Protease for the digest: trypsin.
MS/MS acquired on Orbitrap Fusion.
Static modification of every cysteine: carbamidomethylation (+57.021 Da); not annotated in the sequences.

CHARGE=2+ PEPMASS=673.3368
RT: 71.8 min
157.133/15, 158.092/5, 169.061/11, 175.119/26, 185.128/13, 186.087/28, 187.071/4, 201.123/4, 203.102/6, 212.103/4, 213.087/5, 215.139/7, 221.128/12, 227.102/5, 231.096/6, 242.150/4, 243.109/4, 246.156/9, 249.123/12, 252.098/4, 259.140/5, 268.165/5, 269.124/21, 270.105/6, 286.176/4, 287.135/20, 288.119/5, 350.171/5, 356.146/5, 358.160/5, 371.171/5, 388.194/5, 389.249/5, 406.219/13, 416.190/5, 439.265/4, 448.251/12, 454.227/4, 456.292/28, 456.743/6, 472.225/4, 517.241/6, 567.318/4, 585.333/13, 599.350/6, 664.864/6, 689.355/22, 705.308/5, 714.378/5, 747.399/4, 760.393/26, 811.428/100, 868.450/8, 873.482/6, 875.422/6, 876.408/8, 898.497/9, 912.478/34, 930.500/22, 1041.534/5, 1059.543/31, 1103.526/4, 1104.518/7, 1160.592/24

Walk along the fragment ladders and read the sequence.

From precursor m/z 673.3368 and charge 2+, the neutral mass comes to 1344.659 Da.

Stepping through the y ions from the C-terminus, beginning from water plus a proton (19.018):
y1 175.119: +156.101 = R
y2 246.156: +71.037 = A
y4 456.292: +210.136 = a gap (could be L/I + P, in either order)
y5 585.333: +129.041 = E
y6 714.378: +129.045 = E
y7 811.428: +97.050 = P
y8 912.478: +101.050 = T
y9 1059.543: +147.065 = F
y10 1160.592: +101.049 = T
Last y ion to MH+: 185.07 = a gap (could be A + N, or G + Q, in either order)

b ions in order from the N-terminus, measured from a proton (1.007):
b2 186.087: +185.080 = a gap (could be A + N, or G + Q, in either order)
b3 287.135: +101.048 = T

Together the steps give <gap 185.080>TFTPEE<gap 210.136>AR, with each open stretch written as its mass.

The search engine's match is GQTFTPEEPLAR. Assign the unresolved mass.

185.080 = GQ (calculated 185.080)
210.136 = PL (calculated 210.137)
Peptide mass: 1344.667 Da (calculated).

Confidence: highly likely, 90%
Interpreted peaks: 158.092 (a2) | 169.061 (b2-NH3) | 175.119 (y1) | 186.087 (b2) | 221.128 (int TF-CO) | 227.102 (int PE) | 246.156 (y2) | 249.123 (int TF) | 259.140 (a3) | 269.124 (b3-H2O) | 270.105 (b3-NH3) | 287.135 (b3) | 350.171 (int TFT) | 356.146 (int PEE) | 406.219 (y7^2) | 416.190 (b4-H2O) | 439.265 (y4-NH3) | 456.292 (y4) | 456.743 (y8^2) | 517.241 (b5-H2O) | 567.318 (y5-H2O) | 585.333 (y5) | 714.378 (y6) | 811.428 (y7) | 912.478 (y8) | 1041.534 (y9-H2O) | 1059.543 (y9) | 1160.592 (y10)
Probable co-eluting peptide: ALTEGLAGNEITR/2 at m/z 672.86, with 185.128 (b2) | 286.176 (b3) | 389.249 (y3) | 689.355 (y6) | 760.393 (y7) | 873.482 (y8) | 930.500 (y9)